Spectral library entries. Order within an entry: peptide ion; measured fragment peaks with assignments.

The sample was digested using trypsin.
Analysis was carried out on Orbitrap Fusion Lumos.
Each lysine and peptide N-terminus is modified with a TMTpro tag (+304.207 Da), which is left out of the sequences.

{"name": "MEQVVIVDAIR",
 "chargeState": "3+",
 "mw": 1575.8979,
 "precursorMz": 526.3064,
 "peaks": [[226.816,999],[693.355,940,"b3+"],[686.419,759,"y6+"],[792.421,458,"b4+"],[565.298,452,"b2+"],[573.333,404,"y5+"],[785.486,397,"y7+"],[359.239,385,"y3+"],[436.255,356,"b1+"],[226.832,339],[474.266,276,"y4+"],[665.362,110,"a3+"],[764.432,106,"a4+"],[582.323,100],[185.165,92],[884.554,87,"y8+"],[745.270,86],[283.152,83],[288.203,75,"y2+"],[1158.627,71],[692.350,71],[240.097,70,"internal EQ-H2O"],[1121.135,64],[305.213,60,"intact tag"],[529.180,59],[451.318,59],[537.301,58,"a2+"],[199.073,58],[528.443,58],[300.428,58],[476.935,57],[1379.742,57],[219.734,56],[495.999,56],[435.936,53],[213.494,53],[258.107,51,"internal EQ"],[282.035,50]]}
Confidence: firm

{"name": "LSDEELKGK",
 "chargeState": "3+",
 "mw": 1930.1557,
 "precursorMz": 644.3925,
 "peaks": [[888.023,999],[887.521,393],[1621.925,340],[1620.923,304],[1617.917,262],[230.170,256],[508.341,248,"y2+"],[226.818,221],[1616.909,202],[852.003,188],[620.356,182,"b3+"],[418.298,171,"b1+"],[886.022,151],[305.213,147,"intact tag"],[885.522,126],[880.015,115],[757.941,109,"y8++ isotope"],[878.433,105,"b5+"],[451.319,99,"y1+"],[656.409,87,"y6++"],[1546.883,77],[390.303,76,"a1+"],[991.521,74,"b6+"],[757.437,74,"y8++"],[1545.881,72],[712.917,67,"b7++ isotope"],[1602.904,65],[1268.714,65],[1156.689,64],[1609.904,60],[712.418,58,"b7++"],[902.525,58],[1358.750,53],[749.396,52,"b4+"],[1357.747,52],[785.522,52],[784.523,50],[388.286,50],[1127.638,48],[1267.697,48],[527.367,46,"y4++"],[1126.639,44],[1266.703,44],[902.022,43],[470.826,42,"y3++"],[1132.648,40],[1544.879,40],[1155.689,37],[1599.891,36],[750.429,35],[638.722,33,"precursor-NH3+++"],[1470.830,32],[505.331,30,"b2+"],[940.640,30,"y3+"],[698.922,29],[592.390,27],[1028.647,25],[1131.644,25],[1027.649,25],[1154.687,24],[1324.729,23],[1130.641,22],[1529.866,20],[1356.750,20]]}
Confidence: firm

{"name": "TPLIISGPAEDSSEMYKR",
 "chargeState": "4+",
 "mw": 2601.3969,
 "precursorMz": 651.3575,
 "peaks": [[616.399,999,"b3+"],[729.482,773,"b4+"],[722.436,616],[406.262,400,"b1+"],[808.898,332,"y11++"],[880.925,323,"y13++"],[388.287,273],[837.409,263,"y12++"],[760.372,233,"y10++"],[305.214,222,"intact tag"],[724.854,217,"y9++"],[692.409,217],[602.819,195,"y7++"],[425.203,184],[296.160,164],[660.333,156,"y8++"],[451.320,154],[707.925,123],[243.134,118],[577.873,116],[595.309,110],[643.894,109],[539.601,102,"y11+++"],[588.404,101,"a3+"],[937.468,90,"y14++"],[564.349,87],[538.351,83],[1461.669,82],[707.423,80],[361.722,78],[1605.719,74],[842.567,63,"b5+"],[365.246,63],[226.830,62],[564.403,62],[1519.700,60],[461.305,60],[226.814,56],[1460.674,54],[230.170,53],[252.161,51],[1518.691,50],[268.165,50],[492.280,45],[1604.721,42],[242.113,39,"internal SGP"],[1364.623,36],[1517.695,35],[388.253,33],[1204.629,31,"y7+"],[1049.512,28],[1459.676,27],[243.155,26],[397.208,26],[451.266,25,"y4++"],[1319.655,25,"y8+"],[901.525,25,"y4+"],[1048.513,24],[1448.704,24,"y9+"],[1444.655,24],[1603.720,24],[1363.620,23],[1294.581,22],[929.602,21,"b6+"]]}
Confidence: firm

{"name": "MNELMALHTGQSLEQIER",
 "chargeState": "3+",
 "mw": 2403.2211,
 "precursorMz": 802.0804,
 "peaks": [[1160.588,999,"y10+"],[994.500,936,"b6+"],[792.423,851,"b4+"],[1059.540,803,"y9+"],[679.339,778,"b3+"],[110.071,586,"immonium H"],[1297.647,538,"y11+"],[1107.584,496,"b7+"],[923.463,474,"b5+"],[396.715,287],[796.410,266,"precursor-NH3+++"],[874.460,254,"y7+"],[640.321,245,"y11-H2O++"],[226.822,226],[649.326,209,"y11++"],[175.119,209,"y1+"],[545.303,205,"y4+"],[787.429,196,"y6+"],[462.235,166],[1411.733,146,"y12+ isotope"],[686.381,145],[1410.733,138,"y12+"],[796.076,138,"precursor-H2O+++"],[1124.555,129],[1481.769,129,"y13+"],[1002.518,117,"y8+"],[436.254,115,"b1+"],[674.347,112,"y5+"],[550.297,111,"b2+"],[239.113,110,"internal HT"],[1279.638,105,"y11-H2O+"],[1116.053,102],[497.754,102],[622.825,101,"b8++"],[340.173,100],[651.342,89,"a3+"],[900.516,87],[1613.817,86,"y14+ isotope"],[985.498,84,"y8-NH3+"],[1612.805,73,"y14+"],[764.429,72,"a4+"],[251.150,72,"internal LH"],[1042.512,69,"y9-NH3+"],[930.971,59],[971.549,59],[857.443,59],[790.406,57],[966.504,54,"a6+"],[765.891,49,"b11++"],[304.160,45,"y2+"],[230.170,45],[800.400,45,"b12-H2O++"],[1281.621,45],[731.464,44],[1038.552,44],[809.405,43,"b12++"],[417.245,42,"y3+"],[505.949,42],[357.175,38,"internal NEL"],[895.464,37,"a5+"],[1726.882,36],[597.656,34],[136.075,34],[460.285,34]]}
Confidence: firm

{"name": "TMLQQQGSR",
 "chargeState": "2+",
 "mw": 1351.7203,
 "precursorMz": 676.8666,
 "peaks": [[1197.606,999],[1195.600,756],[1191.591,236],[226.829,147],[778.445,134,"b4+"],[1180.582,130],[1123.559,129],[650.385,118,"b3+"],[537.302,107,"b2+"],[1179.585,102],[226.813,92],[947.477,80,"y8+"],[230.170,68],[406.262,62,"b1+"],[1225.599,55],[906.502,48,"b5+"],[1048.516,44],[1223.601,43],[703.346,43,"y6+"],[667.859,43,"precursor-H2O++"],[175.118,39,"y1+"],[325.697,39],[816.432,38,"y7+"],[575.286,36,"y5+"],[447.228,34,"y4+"],[745.548,29],[430.204,27,"y4-NH3+"],[622.388,26,"a3+"],[319.173,25,"y3+"],[558.264,23,"y5-NH3+"],[686.318,22,"y6-NH3+"],[302.145,22,"y3-NH3+"],[519.290,21,"b2-H2O+"],[243.446,19],[916.845,18],[212.103,18],[565.999,17],[930.451,17,"y8-NH3+"],[378.266,17,"a1+"],[222.850,17],[281.977,16],[545.812,16],[466.525,14],[305.217,13,"intact tag"]]}
Confidence: firm

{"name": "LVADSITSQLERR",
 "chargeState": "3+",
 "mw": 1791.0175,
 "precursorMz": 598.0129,
 "peaks": [[819.455,999],[818.955,636],[545.303,603,"y9++"],[703.430,248,"b4+"],[790.462,234,"b5+"],[810.446,187],[872.457,181,"y7-NH3+"],[818.461,157],[175.119,138,"y1+"],[517.366,130,"b2+"],[418.299,118,"b1+"],[166.113,117,"y2++"],[226.828,115],[771.410,108,"y6-NH3+"],[833.452,108],[815.947,97],[592.009,91,"precursor-H2O+++"],[331.219,89,"y2+"],[1258.635,88,"y11-NH3+"],[809.952,74],[687.871,72,"y12++"],[781.934,70],[1072.574,67,"y9-NH3+"],[1089.597,67,"y9+"],[772.455,65,"b5-H2O+"],[226.812,58],[588.404,52,"b3+"],[684.378,50,"y5-NH3+"],[1357.707,48,"y12-NH3+"],[502.801,47],[1275.661,46,"y11+"],[236.185,45],[445.244,44,"y7++"],[744.410,41],[264.179,41],[335.252,40],[1187.599,40,"y10-NH3+"],[933.499,39],[638.335,38,"y11++"],[903.544,37,"b6+"],[1481.805,35],[788.437,34,"y6+"],[556.319,33,"y4-NH3+"],[443.235,32,"y3-NH3+"],[985.543,31,"y8-NH3+"],[1463.795,31,"b11+ 2nd isotope"],[715.372,30],[1374.738,30,"y12+"],[1480.796,30],[112.087,29,"immonium R-NH3"],[915.491,26],[230.170,26],[314.194,25,"y2-NH3+"],[1462.798,24,"b11+ isotope"],[351.206,24,"y5++"],[395.735,24],[1215.633,22],[1204.617,22,"y10+"],[1461.797,21,"b11+"],[305.215,21,"intact tag"],[602.815,21,"y10++"],[173.128,21],[1029.566,20],[451.320,19]]}
Confidence: firm